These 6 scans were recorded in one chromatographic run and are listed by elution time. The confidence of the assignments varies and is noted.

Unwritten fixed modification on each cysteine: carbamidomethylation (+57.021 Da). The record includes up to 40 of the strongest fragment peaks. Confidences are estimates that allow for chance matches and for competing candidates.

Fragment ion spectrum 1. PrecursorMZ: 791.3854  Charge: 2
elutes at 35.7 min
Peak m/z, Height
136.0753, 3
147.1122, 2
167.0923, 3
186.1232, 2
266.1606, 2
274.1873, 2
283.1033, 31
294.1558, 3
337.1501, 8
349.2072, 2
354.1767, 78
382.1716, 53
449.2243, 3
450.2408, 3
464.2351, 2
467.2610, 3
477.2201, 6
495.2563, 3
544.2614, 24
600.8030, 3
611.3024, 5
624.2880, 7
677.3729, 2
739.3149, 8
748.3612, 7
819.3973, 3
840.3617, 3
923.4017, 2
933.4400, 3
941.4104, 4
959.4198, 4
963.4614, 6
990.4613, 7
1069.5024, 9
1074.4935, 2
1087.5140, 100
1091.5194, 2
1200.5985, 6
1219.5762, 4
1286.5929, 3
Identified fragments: 147.1122 = y1; 283.1033 = b3; 349.2072 = y3; 354.1767 = a4; 382.1716 = b4; 464.2351 = y4; 467.2610 = a5; 477.2201 = PGNAH internal; 495.2563 = b5; 544.2614 = y10^2+; 600.8030 = y11^2+; 611.3024 = y5; 624.2880 = PGNAHF internal; 748.3612 = y6; 819.3973 = y7; 933.4400 = y8; 990.4613 = y9; 1069.5024 = y10-H2O; 1087.5140 = y10; 1200.5985 = y11
Best hit: (-18.01)-EGNVIPGNAHFDTTK
Reliability: 0.75
Competing matches: n/a

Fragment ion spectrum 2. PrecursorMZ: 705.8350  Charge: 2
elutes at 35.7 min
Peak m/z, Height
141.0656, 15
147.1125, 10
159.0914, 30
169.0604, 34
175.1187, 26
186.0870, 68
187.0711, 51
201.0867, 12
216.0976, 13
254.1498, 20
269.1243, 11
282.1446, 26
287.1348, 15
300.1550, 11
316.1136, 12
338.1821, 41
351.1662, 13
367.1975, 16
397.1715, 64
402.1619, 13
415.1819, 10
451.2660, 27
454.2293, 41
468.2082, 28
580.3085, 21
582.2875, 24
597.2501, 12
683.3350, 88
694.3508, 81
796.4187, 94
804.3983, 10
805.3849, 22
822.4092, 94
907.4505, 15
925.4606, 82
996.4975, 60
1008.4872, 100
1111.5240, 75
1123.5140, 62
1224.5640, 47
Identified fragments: 159.0914 = immonium W; 169.0604 = b2-NH3; 175.1187 = y1; 186.0870 = b2; 216.0976 = NT internal; 269.1243 = b3-H2O; 287.1348 = b3; 338.1821 = y2; 402.1619 = b4; 451.2660 = y3; 580.3085 = y4; 694.3508 = y5; 804.3983 = y6-H2O; 805.3849 = y6-NH3; 822.4092 = y6; 1008.4872 = y7; 1123.5140 = y8; 1224.5640 = y9
Best hit: ANTN(+0.98)WQNEIYR selected as M+1
Reliability: 0.80
Competing matches: ANTNWQNEIYR selected as M+2 [0.05]
Apparently also in the isolation window: EGLDAELTQSGYK (2+), giving 147.1125 = y1; 187.0711 = b2; 300.1550 = b3; 367.1975 = y3; 415.1819 = b4; 454.2293 = y4; 582.2875 = y5; 683.3350 = y6; 796.4187 = y7; 925.4606 = y8; 996.4975 = y9; 1111.5240 = y10

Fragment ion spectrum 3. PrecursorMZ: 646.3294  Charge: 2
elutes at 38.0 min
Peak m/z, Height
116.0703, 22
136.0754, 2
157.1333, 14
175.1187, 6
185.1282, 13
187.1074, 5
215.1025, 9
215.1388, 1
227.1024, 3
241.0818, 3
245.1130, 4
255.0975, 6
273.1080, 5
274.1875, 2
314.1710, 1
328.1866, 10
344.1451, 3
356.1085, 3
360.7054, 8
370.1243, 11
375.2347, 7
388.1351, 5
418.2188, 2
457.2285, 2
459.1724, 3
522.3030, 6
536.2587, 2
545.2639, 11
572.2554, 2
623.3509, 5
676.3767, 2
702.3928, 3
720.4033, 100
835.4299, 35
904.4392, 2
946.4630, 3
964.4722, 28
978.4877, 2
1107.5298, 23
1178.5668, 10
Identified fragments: 157.1333 = a2; 175.1187 = y1; 185.1282 = b2; 187.1074 = AE(+14.02)-CO internal; 215.1025 = AE(+14.02) internal; 245.1130 = E(+14.02)E-CO internal; 255.0975 = E(+14.02)E-H2O internal; 273.1080 = E(+14.02)E internal; 274.1875 = y2; 328.1866 = b3; 344.1451 = AE(+14.02)E internal; 360.7054 = y6^2+; 370.1243 = E(+14.02)ED-H2O internal; 375.2347 = y3; 388.1351 = E(+14.02)ED internal; 418.2188 = y7^2+; 457.2285 = b4; 459.1724 = AE(+14.02)ED internal; 522.3030 = y4; 545.2639 = y9-H2O^2+; 572.2554 = b5; 623.3509 = y5; 702.3928 = y6-H2O; 720.4033 = y6; 835.4299 = y7; 946.4630 = y8-H2O; 964.4722 = y8; 1107.5298 = y9; 1178.5668 = y10
Best hit: LAE(+14.02)EDPTFTVR
Reliability: 0.90
Competing matches: n/a

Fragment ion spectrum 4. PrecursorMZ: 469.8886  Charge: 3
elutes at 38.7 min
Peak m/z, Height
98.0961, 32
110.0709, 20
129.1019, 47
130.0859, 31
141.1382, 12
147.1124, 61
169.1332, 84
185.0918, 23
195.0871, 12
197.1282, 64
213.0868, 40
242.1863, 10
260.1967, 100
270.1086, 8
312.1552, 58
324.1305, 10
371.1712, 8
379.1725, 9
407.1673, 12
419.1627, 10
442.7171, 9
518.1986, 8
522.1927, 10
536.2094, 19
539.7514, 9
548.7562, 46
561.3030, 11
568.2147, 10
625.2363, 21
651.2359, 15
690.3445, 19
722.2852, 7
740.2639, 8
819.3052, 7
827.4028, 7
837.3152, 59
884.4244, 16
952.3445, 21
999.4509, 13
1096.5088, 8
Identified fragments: 98.0961 = a1; 110.0709 = immonium H; 129.1019 = y1-H2O; 130.0859 = y1-NH3; 147.1124 = y1; 169.1332 = a2; 185.0918 = DP-CO internal; 195.0871 = GH internal; 197.1282 = b2; 213.0868 = DP internal; 242.1863 = y2-H2O; 260.1967 = y2; 270.1086 = PDG internal; 312.1552 = b3; 324.1305 = GHE internal; 407.1673 = PDGH internal; 442.7171 = y7^2+; 536.2094 = PDGHE internal; 539.7514 = y9-H2O^2+; 548.7562 = y9^2+; 561.3030 = y4; 568.2147 = HEWD internal; 690.3445 = y5; 722.2852 = PDGHEW internal; 827.4028 = y6; 884.4244 = y7; 999.4509 = y8; 1096.5088 = y9
Best hit: (+26.02)-VADPDGHEWDLK
Reliability: 0.85
Competing matches: n/a

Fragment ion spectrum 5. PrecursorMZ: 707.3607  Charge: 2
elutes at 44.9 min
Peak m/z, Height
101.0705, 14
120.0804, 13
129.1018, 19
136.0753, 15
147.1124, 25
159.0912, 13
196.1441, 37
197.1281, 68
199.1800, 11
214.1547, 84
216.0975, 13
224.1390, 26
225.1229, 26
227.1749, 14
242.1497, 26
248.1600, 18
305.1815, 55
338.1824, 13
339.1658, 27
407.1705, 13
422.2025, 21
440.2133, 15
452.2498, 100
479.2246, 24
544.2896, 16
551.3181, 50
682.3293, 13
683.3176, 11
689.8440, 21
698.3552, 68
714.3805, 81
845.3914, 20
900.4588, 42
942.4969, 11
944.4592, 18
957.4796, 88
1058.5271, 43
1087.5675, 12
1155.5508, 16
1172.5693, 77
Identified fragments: 101.0705 = a1; 120.0804 = immonium F; 129.1018 = y1-H2O; 136.0753 = immonium Y; 147.1124 = y1; 159.0912 = immonium W; 214.1547 = a2; 216.0975 = NT internal; 224.1390 = b2-H2O; 225.1229 = b2-NH3; 242.1497 = b2; 248.1600 = y2; 305.1815 = y3; 338.1824 = b3-H2O; 339.1658 = b3-NH3; 407.1705 = GWY internal; 440.2133 = b4-NH3; 452.2498 = y4; 551.3181 = y5; 682.3293 = b6-H2O; 683.3176 = b6-NH3; 698.3552 = p-H2O^2+; 714.3805 = y6; 845.3914 = b7-H2O; 900.4588 = y7; 944.4592 = b8-H2O; 957.4796 = y8; 1058.5271 = y9; 1155.5508 = y10-NH3; 1172.5693 = y10
Best hit: QLNTGWYVFGTK
Reliability: 0.99
Competing matches: n/a

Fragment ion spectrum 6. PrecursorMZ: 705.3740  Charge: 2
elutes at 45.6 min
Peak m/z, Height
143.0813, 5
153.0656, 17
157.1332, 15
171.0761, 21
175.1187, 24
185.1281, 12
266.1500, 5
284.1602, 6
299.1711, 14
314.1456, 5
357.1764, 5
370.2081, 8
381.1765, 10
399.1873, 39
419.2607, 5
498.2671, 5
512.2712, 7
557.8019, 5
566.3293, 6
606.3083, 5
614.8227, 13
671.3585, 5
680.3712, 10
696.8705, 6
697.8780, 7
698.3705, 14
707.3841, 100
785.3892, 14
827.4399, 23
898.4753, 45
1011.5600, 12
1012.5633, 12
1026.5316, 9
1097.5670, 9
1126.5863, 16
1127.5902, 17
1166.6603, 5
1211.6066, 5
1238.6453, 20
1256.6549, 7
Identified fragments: 143.0813 = a2; 153.0656 = b2-H2O; 157.1332 = LA-CO internal; 171.0761 = b2; 185.1281 = LA internal; 266.1500 = b3-H2O; 284.1602 = b3; 381.1765 = b4-H2O; 399.1873 = b4; 419.2607 = y4; 512.2712 = b5; 566.3293 = y5; 680.3712 = y6; 827.4399 = y7; 898.4753 = y8; 1011.5600 = y9; 1012.5633 = y9 isotope; 1126.5863 = y10; 1127.5902 = y10 isotope
Best hit: (+42.01)-AGLDLAFNFGSKK
Reliability: 0.85
Competing matches: n/a

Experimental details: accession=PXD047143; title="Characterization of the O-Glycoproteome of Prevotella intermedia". Sample origin: Prevotella intermedia ATCC 25611 = DSM 20706. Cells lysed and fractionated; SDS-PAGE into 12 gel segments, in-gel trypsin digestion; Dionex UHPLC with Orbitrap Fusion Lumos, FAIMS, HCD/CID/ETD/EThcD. Conditions of this sample: strain: ATCC 25611. The protein sample was treated with trypsin for digestion. Instrument: Orbitrap Fusion Lumos.